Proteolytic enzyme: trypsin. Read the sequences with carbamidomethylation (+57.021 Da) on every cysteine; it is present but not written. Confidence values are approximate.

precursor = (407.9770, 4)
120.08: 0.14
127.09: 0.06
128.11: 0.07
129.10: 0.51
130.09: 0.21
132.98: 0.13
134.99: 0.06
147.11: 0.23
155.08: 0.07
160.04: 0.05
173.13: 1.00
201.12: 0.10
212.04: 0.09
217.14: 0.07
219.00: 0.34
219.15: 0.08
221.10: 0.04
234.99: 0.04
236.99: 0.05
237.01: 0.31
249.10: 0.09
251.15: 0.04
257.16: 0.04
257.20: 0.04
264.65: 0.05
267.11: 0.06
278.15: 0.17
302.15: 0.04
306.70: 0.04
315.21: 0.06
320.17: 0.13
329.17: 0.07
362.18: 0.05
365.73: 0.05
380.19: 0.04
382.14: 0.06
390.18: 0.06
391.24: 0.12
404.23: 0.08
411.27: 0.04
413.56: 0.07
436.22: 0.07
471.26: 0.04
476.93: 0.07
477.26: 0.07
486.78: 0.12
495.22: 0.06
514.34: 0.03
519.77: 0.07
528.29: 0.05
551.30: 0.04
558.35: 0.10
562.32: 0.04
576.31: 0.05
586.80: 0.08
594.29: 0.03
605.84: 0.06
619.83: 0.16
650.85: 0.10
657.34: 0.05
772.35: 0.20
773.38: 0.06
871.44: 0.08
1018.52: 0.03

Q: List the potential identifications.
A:
1. SIKKGPFVDEHLMK, very strong

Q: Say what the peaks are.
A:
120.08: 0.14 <immonium F>
127.09: 0.06 <GP-CO internal>
128.11: 0.07 <unknown>
129.10: 0.51 <y1-H2O+>
130.09: 0.21 <y1-NH3+>
132.98: 0.13 <unknown>
134.99: 0.06 <unknown>
147.11: 0.23 <y1+>
155.08: 0.07 <GP internal>
160.04: 0.05 <unknown>
173.13: 1.00 <a2+>
201.12: 0.10 <b2+>
212.04: 0.09 <unknown>
217.14: 0.07 <unknown>
219.00: 0.34 <unknown>
219.15: 0.08 <unknown>
221.10: 0.04 <unknown>
234.99: 0.04 <unknown>
236.99: 0.05 <unknown>
237.01: 0.31 <unknown>
249.10: 0.09 <EH-H2O internal>
251.15: 0.04 <HL internal>
257.16: 0.04 <unknown>
257.20: 0.04 <KK internal>
264.65: 0.05 <y4++>
267.11: 0.06 <EH internal>
278.15: 0.17 <y2+>
302.15: 0.04 <GPF internal>
306.70: 0.04 <unknown>
315.21: 0.06 <unknown>
320.17: 0.13 <y5-H2O++>
329.17: 0.07 <y5++>
362.18: 0.05 <EHL-H2O internal>
365.73: 0.05 <unknown>
380.19: 0.04 <EHL internal>
382.14: 0.06 <DEH internal>
390.18: 0.06 <unknown>
391.24: 0.12 <y3+>
404.23: 0.08 <unknown>
411.27: 0.04 <KKGP internal>
413.56: 0.07 <b11+++>
436.22: 0.07 <y7++>
471.26: 0.04 <unknown>
476.93: 0.07 <y12+++>
477.26: 0.07 <y12+++ isotope>
486.78: 0.12 <b9++>
495.22: 0.06 <DEHL internal>
514.34: 0.03 <b5+>
519.77: 0.07 <unknown>
528.29: 0.05 <y4+>
551.30: 0.04 <b10++>
558.35: 0.10 <unknown>
562.32: 0.04 <unknown>
576.31: 0.05 <unknown>
586.80: 0.08 <y10++>
594.29: 0.03 <unknown>
605.84: 0.06 <unknown>
619.83: 0.16 <b11++>
650.85: 0.10 <y11++>
657.34: 0.05 <y5+>
772.35: 0.20 <unknown>
773.38: 0.06 <unknown>
871.44: 0.08 <y7+>
1018.52: 0.03 <y8+>

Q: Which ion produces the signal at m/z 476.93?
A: m/z 476.93 is y12+++: the last 12 residues (KKGPFVDEHLMK), charge 3+.

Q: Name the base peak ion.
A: At m/z 173.13: a2+, corresponding to the first 2 residues (SI), charge 1+, minus CO.

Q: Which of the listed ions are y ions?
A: y1, y2, y3, y4, y5, y7, y8, y10, y11 and y12.